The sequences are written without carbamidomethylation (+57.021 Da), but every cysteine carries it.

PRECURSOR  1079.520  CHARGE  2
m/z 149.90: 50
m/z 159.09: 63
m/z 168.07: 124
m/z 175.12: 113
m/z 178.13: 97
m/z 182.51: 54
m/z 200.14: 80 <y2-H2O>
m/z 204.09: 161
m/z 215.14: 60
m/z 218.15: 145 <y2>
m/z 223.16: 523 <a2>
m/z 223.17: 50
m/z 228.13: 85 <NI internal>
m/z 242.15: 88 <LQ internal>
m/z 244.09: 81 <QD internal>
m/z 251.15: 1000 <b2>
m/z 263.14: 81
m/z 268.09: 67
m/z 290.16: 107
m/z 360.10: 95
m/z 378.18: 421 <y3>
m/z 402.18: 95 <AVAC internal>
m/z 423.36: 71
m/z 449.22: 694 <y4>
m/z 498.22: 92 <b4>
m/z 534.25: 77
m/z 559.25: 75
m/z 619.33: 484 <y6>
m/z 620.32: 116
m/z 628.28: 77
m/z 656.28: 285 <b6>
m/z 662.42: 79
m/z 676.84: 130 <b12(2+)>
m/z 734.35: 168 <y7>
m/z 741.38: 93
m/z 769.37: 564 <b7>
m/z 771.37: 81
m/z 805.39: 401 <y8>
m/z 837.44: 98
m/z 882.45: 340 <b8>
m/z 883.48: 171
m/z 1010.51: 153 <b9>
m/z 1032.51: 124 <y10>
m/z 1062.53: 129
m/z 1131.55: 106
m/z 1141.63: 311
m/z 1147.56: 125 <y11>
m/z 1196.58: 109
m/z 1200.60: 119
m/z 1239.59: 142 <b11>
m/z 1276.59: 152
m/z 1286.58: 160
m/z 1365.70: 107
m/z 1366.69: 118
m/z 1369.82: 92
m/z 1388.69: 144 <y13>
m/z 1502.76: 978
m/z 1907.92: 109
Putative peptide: HLSCSALLQDNIADAVACAK isolated at M+1
Match confidence: 85%
Next best: none
Modifications: only the fixed ones
Calculated mass: 2156.0354 Da
Intensity explained: 58%
Cleavages seen: 14 of 19
Organism: Homo sapiens
Measured neutral mass: 2157.025 Da (M+1 peak)
Order taken from the database: H1-L2, S3-C4, S5-A6, A15-V16, A19-K20

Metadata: The sample was obtained from Homo sapiens. The sample: material: colon mucosa biopsy (sigmoid); clinical group: ulcerative colitis (non-inflamed tissue); method: nanoLC C18, Q Exactive Plus, positive DDA, label-free. Precursor fragmentation: HCD.